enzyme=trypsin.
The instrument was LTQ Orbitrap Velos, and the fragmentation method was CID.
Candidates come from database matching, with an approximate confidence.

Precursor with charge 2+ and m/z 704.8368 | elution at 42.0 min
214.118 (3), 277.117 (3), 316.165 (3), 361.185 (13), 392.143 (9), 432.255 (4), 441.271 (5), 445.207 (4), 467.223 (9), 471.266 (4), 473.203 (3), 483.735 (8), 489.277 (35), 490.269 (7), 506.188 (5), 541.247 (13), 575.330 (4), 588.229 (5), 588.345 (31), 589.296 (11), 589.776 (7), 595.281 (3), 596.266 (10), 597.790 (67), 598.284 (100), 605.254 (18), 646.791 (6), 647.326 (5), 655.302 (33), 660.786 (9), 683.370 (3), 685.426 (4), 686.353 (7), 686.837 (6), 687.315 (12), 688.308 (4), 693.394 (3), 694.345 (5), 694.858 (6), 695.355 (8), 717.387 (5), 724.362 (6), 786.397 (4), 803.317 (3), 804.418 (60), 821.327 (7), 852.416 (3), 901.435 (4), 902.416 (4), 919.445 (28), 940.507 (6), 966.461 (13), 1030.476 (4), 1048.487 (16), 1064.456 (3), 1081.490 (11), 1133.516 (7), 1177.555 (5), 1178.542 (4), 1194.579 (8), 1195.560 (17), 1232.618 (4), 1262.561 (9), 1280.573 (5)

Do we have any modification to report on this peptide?
Nope.

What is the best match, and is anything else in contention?
VNFEDSEVGREK, 99%

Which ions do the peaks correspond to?
mz,ion
214.118,b2
277.117,internal FE
361.185,b3
392.143,internal FED
432.255,y3
471.266,y4-H2O
473.203,b4-NH3
489.277,y4
506.188,internal NFED
588.229,b5-NH3
588.345,y5
598.284,y10++
605.254,b5
646.791,y11-NH3++
655.302,y11++
717.387,y6
803.317,b7-H2O
804.418,y7
821.327,b7
901.435,y8-H2O
902.416,y8-NH3
919.445,y8
1030.476,y9-H2O
1048.487,y9
1133.516,b10
1177.555,y10-H2O
1195.560,y10
1262.561,b11

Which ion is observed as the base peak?
m/z 598.284 is assigned as y10++, that is, the last 10 residues (FEDSEVGREK), charge 2+.